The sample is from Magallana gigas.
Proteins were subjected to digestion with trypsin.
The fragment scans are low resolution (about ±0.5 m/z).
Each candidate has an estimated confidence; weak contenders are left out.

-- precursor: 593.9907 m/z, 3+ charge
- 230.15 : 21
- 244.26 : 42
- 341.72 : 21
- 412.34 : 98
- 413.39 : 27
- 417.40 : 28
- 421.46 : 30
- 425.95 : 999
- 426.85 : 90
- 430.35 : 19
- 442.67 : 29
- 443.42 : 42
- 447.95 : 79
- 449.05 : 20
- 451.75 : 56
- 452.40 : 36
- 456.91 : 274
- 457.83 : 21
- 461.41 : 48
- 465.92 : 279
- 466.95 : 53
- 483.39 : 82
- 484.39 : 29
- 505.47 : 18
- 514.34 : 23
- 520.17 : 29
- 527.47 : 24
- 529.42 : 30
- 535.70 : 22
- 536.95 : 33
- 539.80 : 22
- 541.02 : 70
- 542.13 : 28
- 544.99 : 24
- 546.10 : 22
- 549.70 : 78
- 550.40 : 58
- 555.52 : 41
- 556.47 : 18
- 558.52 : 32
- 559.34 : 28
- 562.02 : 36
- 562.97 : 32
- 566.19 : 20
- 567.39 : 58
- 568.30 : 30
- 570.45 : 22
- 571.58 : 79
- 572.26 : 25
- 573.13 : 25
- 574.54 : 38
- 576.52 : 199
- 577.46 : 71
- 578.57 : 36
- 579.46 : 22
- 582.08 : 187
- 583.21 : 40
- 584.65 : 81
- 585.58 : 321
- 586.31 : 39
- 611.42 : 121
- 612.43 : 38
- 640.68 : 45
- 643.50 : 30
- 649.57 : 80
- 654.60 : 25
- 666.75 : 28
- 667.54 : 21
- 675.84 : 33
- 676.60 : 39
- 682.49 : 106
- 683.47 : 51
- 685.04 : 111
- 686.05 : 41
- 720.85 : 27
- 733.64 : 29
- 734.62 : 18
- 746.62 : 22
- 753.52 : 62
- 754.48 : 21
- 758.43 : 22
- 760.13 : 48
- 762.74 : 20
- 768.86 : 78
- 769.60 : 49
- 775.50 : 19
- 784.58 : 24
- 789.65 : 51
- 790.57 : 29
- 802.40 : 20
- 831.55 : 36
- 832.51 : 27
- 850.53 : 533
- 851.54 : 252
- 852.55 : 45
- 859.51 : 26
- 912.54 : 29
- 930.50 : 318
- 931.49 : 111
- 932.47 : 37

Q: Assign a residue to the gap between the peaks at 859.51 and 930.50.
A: Difference 70.99, in line with alanine (A) (residue mass 71.04).

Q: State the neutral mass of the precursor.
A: The calculation (m/z − 1.00728) × 3 returns 1778.950 Da.

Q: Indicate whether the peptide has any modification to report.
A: None.

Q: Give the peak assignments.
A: 244.26 y2 +PK, 412.34 y4 +PA, 483.39 y5 +A, 611.42 y6 +Q, 682.49 y7 +A, 753.52 y8 +A, 850.53 y9 +P, 425.95 y9++, 859.51 b9, 930.50 b10 +A, 465.92 b10++, 585.58 b13++ +PAA, 685.04 b15++ +QA, 456.91 b10-H2O++, 576.52 b13-H2O++, 413.39 y4 iso1, 484.39 y5 iso1, 612.43 y6 iso1, 683.47 y7 iso1, 851.54 y9 iso1, 931.49 b10 iso1

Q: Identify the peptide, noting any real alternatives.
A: VTKLEGGSSAPAAQAPAPK
Reliability: firm, 99%

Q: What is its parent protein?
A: Elongation factor 1-delta (CGI_10000905, K1QWN2), residues 47 to 65.

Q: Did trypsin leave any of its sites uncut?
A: 1 left uncut: after K3.

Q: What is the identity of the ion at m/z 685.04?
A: Peak m/z 685.04 -> b15++: the first 15 residues (VTKLEGGSSAPAAQA), charge 2+.

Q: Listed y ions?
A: y2, y4, y5, y6, y7, y8 and y9.